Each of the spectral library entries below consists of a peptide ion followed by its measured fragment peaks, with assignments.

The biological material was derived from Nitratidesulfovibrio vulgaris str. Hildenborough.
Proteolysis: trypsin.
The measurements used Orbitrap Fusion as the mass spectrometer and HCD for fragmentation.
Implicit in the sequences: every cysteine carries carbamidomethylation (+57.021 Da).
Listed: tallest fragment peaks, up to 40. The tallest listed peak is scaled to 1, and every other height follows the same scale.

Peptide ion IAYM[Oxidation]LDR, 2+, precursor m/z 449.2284
104.854|0.09
104.858|0.10
110.474|0.08
116.511|0.08
123.066|0.10
130.198|0.12
130.282|0.08
136.076|0.24 imm. Y
137.946|0.08
137.969|0.14
137.984|0.10
146.457|0.09
146.556|0.08
149.023|0.10
155.752|0.08
157.134|0.15 a2
169.053|0.09
173.477|1.00
175.120|0.11 y1
177.175|0.11
178.054|0.25
189.623|0.08
203.385|0.08
235.950|0.08
301.435|0.10
361.028|0.38
361.598|0.10
361.764|0.09
362.026|0.10
363.025|0.79
398.655|0.09
403.232|0.12 y3
441.715|0.08
486.269|0.12 y4-CH4SO
546.184|0.08
552.243|0.08
649.333|0.39 y5-CH4SO
713.329|0.29 y5
720.368|0.48 y6-CH4SO
784.370|0.24 y6
Certainty: confident, 99%

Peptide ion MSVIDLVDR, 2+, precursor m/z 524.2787
104.053|0.38 imm. M
105.597|0.06
124.002|0.07
131.128|0.07
139.024|0.07
146.064|0.07
147.449|0.07
156.948|0.08
167.123|0.07
167.245|0.07
173.476|1.00
173.485|0.39
175.120|0.31 y1
178.452|0.07
191.086|0.12 a2
201.070|0.10 b2-H2O
204.705|0.07
204.715|0.07
204.936|0.07
219.081|0.24 b2
220.148|0.07
229.120|0.07 internal ID
237.407|0.07
257.024|0.07
278.818|0.07
278.996|0.07
300.139|0.46 b3-H2O
303.370|0.07
305.659|0.07
318.150|0.20 b3
401.576|0.07
444.427|0.07
502.301|0.42 y4
555.305|0.09
556.428|0.06
600.676|0.07
617.328|0.85 y5
730.413|0.92 y6
829.480|0.43 y7
916.512|0.72 y8
Certainty: confident, 99%

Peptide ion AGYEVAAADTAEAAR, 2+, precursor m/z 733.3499
104.766|0.08
110.355|0.10
116.404|0.09
122.958|0.09
129.103|0.09
130.088|0.12
130.093|0.09
136.076|0.71 imm. Y
137.812|0.09
146.342|0.09
155.635|0.08
173.475|1.00
173.485|0.64
175.119|0.13 y1
178.054|0.27
189.439|0.08
203.205|0.12
203.215|0.08
210.026|0.12
218.629|0.08
254.918|0.09
255.011|0.08
276.020|0.24
276.611|0.08
292.130|0.10 b3
304.115|0.10
329.189|0.10
350.137|0.14 internal GYE
361.423|0.08
421.173|0.29 b4
500.238|0.40
512.586|0.08
618.325|0.21 y6
804.387|0.51 y8
812.935|0.09
875.422|0.86 y9
946.465|0.92 y10
967.522|0.09
1045.534|0.35 y11
1106.453|0.08
Certainty: confident, 99%

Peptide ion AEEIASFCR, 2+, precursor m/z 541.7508
102.055|0.11 imm. E
136.076|0.27
137.819|0.03
155.082|0.13
173.093|0.47 a2
173.481|0.44
175.120|0.11 y1
178.054|0.04
187.072|0.04
187.108|0.15
189.088|0.04
197.129|0.04
201.088|0.67 b2
211.144|0.03
215.140|0.06
235.609|0.03
249.161|0.03
259.093|0.04 internal EE
300.193|0.04
307.145|0.11
318.124|0.13 y2-NH3
330.131|0.40 b3
334.140|0.04
413.745|0.05
443.214|0.04 b4
482.221|0.12 y3
551.233|0.03
569.253|0.52 y4
616.344|0.04
640.290|1.00 y5
732.305|0.12
753.375|0.55 y6
763.368|0.04
826.485|0.17
850.444|0.06
851.446|0.10
864.411|0.05 y7-H2O
882.418|0.61 y7
895.376|0.05
993.447|0.03 y8-H2O
Certainty: confident, 99%